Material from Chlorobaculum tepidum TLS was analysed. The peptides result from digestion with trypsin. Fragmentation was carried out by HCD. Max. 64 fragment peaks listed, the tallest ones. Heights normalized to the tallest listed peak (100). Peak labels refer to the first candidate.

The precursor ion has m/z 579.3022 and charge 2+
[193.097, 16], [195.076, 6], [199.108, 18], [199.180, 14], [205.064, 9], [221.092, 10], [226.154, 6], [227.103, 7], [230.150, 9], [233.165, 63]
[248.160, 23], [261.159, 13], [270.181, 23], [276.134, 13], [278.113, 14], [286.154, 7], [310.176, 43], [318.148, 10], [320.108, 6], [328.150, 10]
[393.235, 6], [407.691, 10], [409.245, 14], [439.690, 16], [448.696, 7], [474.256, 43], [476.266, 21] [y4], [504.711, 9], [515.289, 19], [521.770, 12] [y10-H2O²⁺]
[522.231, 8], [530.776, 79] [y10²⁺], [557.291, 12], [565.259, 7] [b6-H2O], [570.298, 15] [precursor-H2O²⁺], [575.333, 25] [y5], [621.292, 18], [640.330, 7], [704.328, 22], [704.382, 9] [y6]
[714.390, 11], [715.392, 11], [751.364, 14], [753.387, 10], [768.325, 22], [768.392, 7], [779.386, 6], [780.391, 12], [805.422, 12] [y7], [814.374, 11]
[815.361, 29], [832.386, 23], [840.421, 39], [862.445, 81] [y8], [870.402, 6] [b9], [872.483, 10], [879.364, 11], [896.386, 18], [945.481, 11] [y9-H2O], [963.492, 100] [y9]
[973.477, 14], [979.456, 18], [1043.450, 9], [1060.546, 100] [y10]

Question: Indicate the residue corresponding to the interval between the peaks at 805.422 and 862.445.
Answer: Gap 57.023: glycine (G), residue mass 57.021.

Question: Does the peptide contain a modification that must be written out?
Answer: No modification to report.

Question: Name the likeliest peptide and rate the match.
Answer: PPTGTEVGMIR (high, 99%)
Likely co-fragmented peptide: IFQM[+15.9949]M[+15.9949]PETK, 2+, precursor 578.77. Ions: y2 248.160, b2 261.159, y4 474.256, y5 621.292, y6 768.325, y7 896.386, y8 1043.450